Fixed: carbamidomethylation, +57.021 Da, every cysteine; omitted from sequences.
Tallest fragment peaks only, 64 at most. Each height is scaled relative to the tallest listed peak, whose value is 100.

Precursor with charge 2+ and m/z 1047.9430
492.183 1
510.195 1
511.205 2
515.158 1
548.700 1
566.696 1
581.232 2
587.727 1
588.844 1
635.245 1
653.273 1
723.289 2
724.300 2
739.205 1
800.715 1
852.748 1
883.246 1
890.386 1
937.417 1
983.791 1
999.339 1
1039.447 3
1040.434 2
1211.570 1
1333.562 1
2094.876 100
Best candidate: EADGHAAAFLICDCCGATR (probable, 90%)
PTMs: only the fixed ones
Chemical formula: C84H131N27O30S3
Theoretical neutral mass: 2093.8717 Da
Explained intensity: 83%
Backbone bonds with an ion: 5 of 18
Taxon: Caulobacter vibrioides
Order not shown by the fragments: E1-D3, G4-H5, A7-I11, C12-D13, C14-R19
Peaks accounted for: {"724.300": "y6", "999.339": "y8", "890.386": "y16²⁺", "510.195": "b5", "581.232": "b6", "492.183": "b5-H2O", "1039.447": "p-NH3²⁺", "2094.876": "p"}

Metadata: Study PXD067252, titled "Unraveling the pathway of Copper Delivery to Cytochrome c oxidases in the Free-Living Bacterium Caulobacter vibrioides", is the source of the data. Sample: Caulobacter vibrioides NA1000. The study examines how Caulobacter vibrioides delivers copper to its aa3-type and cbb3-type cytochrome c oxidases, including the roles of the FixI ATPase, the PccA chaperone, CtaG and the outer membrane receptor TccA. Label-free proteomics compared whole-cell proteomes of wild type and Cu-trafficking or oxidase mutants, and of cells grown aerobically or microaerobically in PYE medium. For digestion, trypsin was used. Source instrument: timsTOF Pro.